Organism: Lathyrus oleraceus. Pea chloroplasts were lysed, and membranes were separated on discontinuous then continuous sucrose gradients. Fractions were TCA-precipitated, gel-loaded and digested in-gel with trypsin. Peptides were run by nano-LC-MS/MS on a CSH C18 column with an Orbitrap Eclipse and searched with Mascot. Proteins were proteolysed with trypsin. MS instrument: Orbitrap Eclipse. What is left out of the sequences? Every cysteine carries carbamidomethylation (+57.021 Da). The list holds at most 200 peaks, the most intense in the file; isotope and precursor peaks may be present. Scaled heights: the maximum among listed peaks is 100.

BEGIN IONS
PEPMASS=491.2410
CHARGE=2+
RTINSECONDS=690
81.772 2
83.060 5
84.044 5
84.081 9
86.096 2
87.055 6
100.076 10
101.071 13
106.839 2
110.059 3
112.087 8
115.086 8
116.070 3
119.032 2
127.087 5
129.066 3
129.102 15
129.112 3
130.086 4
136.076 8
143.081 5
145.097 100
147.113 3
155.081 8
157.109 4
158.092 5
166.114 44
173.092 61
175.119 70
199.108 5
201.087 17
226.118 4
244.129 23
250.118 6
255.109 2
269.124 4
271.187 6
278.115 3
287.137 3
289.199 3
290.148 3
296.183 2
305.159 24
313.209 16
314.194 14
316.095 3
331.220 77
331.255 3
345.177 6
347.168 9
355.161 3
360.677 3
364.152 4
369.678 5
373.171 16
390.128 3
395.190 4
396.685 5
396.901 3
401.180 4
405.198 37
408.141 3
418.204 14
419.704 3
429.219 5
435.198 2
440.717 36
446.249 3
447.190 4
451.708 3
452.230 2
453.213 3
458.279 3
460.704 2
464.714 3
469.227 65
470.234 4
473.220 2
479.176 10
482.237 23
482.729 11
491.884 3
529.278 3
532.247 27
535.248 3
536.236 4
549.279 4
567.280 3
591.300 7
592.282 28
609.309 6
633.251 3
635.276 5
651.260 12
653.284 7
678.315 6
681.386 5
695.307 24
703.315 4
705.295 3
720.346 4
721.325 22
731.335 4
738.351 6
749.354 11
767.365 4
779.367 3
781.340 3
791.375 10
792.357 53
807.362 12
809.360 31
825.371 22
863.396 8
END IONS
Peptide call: TAAEYDRR
How sure: firm
Also possible: nothing close
Mass error: -0.1 ppm
Intensity explained: 63%
Cleavages seen: 7 of 7
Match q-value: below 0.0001
Explained peaks:
175.119: y1 +R
331.220: y2 +R
446.249: y3 +D
609.309: y4 +Y
305.159: y4++
738.351: y5 +E
369.678: y5++
405.198: y6++ +A
440.717: y7++ +A
173.092: b2 +TA
244.129: b3 +A
373.171: b4 +E
536.236: b5 +Y
651.260: b6 +D
807.362: b7 +R
157.109: y1-H2O
158.092: y1-NH3
313.209: y2-H2O
314.194: y2-NH3
429.219: y3-NH3
591.300: y4-H2O
592.282: y4-NH3
720.346: y5-H2O
721.325: y5-NH3
360.677: y5-H2O++
791.375: y6-H2O
792.357: y6-NH3
396.685: y6-NH3++
863.396: y7-NH3
155.081: b2-H2O
226.118: b3-H2O
355.161: b4-H2O
633.251: b6-H2O
145.097: a2
345.177: a4
779.367: a7
482.237: prec-H2O++
482.729: prec-NH3++
115.086: AA-CO internal
143.081: AA internal
201.087: AE internal
364.152: AEY internal
390.128: EYD-H2O internal
408.141: EYD internal
435.198: YDR internal
479.176: AEYD internal
84.044: E-H2O immonium
112.087: R-NH3 immonium
136.076: Y immonium